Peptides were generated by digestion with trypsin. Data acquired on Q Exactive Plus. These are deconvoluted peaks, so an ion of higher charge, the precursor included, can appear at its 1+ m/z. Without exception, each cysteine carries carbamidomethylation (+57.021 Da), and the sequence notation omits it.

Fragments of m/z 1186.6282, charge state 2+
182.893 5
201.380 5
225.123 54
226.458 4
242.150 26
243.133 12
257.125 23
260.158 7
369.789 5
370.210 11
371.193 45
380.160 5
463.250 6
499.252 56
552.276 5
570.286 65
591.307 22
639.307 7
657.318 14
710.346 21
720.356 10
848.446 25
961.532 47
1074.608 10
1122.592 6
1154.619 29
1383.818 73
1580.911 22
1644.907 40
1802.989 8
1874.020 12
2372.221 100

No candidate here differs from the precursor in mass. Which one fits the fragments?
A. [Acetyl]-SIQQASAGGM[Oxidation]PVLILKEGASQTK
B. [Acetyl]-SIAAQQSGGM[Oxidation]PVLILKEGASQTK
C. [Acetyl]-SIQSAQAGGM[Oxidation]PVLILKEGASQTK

Answer A: [Acetyl]-SIQQASAGGM[Oxidation]PVLILKEGASQTK. Looking at matched b and y ions, we get 15 for A, 9 for B and 11 for C.

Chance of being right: 0.99
Assignments:
m/z 463.250: y4
m/z 591.307: y6
m/z 720.356: y7
m/z 848.446: y8
m/z 961.532: y9
m/z 1074.608: y10
m/z 1383.818: y13
m/z 1644.907: y16
m/z 1802.989: y18
m/z 1874.020: y19
m/z 243.133: b2
m/z 371.193: b3
m/z 499.252: b4
m/z 570.286: b5
m/z 657.318: b6
m/z 225.123: b2-H2O
m/z 552.276: b5-H2O
m/z 639.307: b6-H2O
m/z 710.346: b7-H2O
m/z 242.150: int IQ
m/z 257.125: int QQ
m/z 370.210: int IQQ